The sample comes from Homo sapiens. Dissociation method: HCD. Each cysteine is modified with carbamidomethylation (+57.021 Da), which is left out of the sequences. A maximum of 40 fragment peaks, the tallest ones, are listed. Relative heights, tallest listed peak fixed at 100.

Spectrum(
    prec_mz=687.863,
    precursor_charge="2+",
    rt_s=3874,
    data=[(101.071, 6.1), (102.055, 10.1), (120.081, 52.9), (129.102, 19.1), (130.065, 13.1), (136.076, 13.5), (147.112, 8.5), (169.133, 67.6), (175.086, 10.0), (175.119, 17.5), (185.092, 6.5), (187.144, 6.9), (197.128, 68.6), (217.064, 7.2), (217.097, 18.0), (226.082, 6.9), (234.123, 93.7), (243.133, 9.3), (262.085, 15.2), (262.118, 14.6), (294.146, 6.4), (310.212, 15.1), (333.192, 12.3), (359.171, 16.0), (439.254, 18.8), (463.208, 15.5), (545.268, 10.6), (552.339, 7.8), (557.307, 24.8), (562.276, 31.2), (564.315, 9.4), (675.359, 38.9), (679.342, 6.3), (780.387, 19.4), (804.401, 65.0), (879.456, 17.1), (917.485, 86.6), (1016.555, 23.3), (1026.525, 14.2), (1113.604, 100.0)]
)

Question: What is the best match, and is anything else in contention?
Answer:
1. NFPVIEIVQCR (confidence 0.99)

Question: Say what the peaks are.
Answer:
| m/z | ion |
|---|---|
| 1113.604 | y9 |
| 234.123 | a2 |
| 917.485 | y7 |
| 197.128 | int PV |
| 169.133 | int PV-28 |
| 804.401 | y6 |
| 120.081 | immonium F |
| 675.359 | y5 |
| 562.276 | y4 |
| 557.307 | y9(2+) |
| 1016.555 | y8 |
| 439.254 | int PVIE |
| 175.119 | y1 |
| 359.171 | b3 |
| 463.208 | y3 |
| 310.212 | int PVI |
| 262.118 | b2 |
| 102.055 | immonium E |
| 243.133 | int IE |
| 552.339 | int PVIEI |
| 101.071 | immonium Q |